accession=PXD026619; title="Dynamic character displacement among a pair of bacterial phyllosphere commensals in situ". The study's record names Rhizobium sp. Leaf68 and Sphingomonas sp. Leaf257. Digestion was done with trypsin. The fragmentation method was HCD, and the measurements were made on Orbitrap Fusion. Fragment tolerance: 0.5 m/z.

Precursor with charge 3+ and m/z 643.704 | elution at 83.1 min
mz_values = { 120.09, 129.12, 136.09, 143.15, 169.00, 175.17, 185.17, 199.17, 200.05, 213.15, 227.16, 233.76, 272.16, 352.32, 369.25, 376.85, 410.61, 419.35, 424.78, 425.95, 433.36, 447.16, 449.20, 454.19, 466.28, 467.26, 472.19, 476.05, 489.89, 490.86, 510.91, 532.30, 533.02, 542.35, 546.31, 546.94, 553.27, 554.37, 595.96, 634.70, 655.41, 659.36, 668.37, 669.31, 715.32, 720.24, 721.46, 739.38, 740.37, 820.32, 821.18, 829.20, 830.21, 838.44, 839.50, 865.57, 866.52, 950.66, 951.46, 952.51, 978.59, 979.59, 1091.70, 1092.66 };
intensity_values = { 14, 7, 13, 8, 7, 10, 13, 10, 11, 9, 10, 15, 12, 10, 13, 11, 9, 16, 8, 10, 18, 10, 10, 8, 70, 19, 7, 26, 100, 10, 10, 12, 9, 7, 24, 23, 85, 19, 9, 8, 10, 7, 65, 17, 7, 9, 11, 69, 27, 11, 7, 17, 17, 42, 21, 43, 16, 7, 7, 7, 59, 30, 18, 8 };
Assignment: AQADRLPLLIVADSPPPR (high)
Elemental formula: C86H145N25O25
Calculated monoisotopic mass: 1928.0843 Da
Intensity explained: 69%
Protein match: Chromosomal replication initiator DnaA (N4G62_01120, A0ABU5LL32)
Precursor neutral mass: 1928.090 Da
Order not shown by the fragments: A1-Q2, A3-R5
Fragment assignments: 175.17 = y1; 185.17 = y3²⁺; 200.05 = b2; 233.76 = y4²⁺; 272.16 = y2; 369.25 = y3; 376.85 = b7²⁺; 433.36 = b8²⁺; 466.28 = y4; 467.26 = y4 isotope; 489.89 = b9²⁺; 533.02 = y10²⁺; 542.35 = b5; 546.31 = b10²⁺; 553.27 = y5; 554.37 = y5 isotope; 595.96 = b11²⁺; 655.41 = b6; 668.37 = y6; 669.31 = y6 isotope; 739.38 = y7; 740.37 = y7 isotope; 838.44 = y8; 839.50 = y8 isotope; 865.57 = y16²⁺ or b8; 978.59 = b9; 979.59 = b9 isotope; 1091.70 = b10; 1092.66 = b10 isotope